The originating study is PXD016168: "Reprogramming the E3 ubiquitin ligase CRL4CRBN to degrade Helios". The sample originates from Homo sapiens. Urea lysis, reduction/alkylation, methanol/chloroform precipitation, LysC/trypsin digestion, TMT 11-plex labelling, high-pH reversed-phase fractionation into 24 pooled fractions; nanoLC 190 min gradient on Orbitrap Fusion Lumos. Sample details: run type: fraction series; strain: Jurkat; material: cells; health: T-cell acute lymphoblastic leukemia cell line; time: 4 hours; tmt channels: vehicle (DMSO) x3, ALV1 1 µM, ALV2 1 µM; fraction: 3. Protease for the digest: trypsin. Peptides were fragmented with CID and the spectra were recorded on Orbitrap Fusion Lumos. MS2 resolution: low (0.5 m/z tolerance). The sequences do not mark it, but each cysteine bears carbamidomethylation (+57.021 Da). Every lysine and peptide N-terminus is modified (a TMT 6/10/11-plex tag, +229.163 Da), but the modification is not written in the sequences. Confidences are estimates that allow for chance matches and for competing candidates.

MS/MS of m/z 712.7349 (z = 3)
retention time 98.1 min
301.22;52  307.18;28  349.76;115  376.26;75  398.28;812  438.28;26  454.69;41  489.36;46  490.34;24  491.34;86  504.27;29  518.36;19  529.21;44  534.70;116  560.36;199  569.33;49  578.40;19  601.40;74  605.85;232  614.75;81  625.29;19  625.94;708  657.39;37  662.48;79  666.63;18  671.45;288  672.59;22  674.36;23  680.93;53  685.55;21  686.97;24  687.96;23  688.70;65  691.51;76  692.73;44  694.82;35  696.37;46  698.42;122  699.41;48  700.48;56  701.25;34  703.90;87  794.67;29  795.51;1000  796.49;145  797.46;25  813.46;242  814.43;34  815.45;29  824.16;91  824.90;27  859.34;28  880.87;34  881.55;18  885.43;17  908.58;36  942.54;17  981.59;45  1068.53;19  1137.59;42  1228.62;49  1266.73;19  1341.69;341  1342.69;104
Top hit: GEGVQLPASCLPPPQK
Confidence: 99%
Modifications: only the fixed ones
Theoretical neutral mass: 2135.1815 Da
Error: +0.7 ppm
Bond coverage: 9 of 15
Protein: Ubiquitin carboxyl-terminal hydrolase 34 (USP34, Q70CQ2)
Measured neutral mass: 2135.183 Da
Residues whose order the peaks leave open: G1-Q5, P7-A8, S9-C10
Annotation:
y3^2+ 301.22
y4^2+ 349.76
y1 376.26
y5^2+ or b2-H2O 398.28
b8^2+ 491.34
y2 504.27
b9^2+ or y7^2+ 534.70
y8-H2O^2+ 569.33
y3 601.40
b10-H2O^2+ 605.85
b10^2+ 614.75
b11^2+ 671.45
y4 698.42
y4 iso1 699.41
b5 700.48
y5 795.51
y5 iso1 796.49
b6 813.46
b6 iso1 814.43
y13-NH3^2+ 824.16
b15^2+ 880.87
y6 908.58
b8 981.59
y8-H2O 1137.59
b10 1228.62
b11 1341.69
b11 iso1 1342.69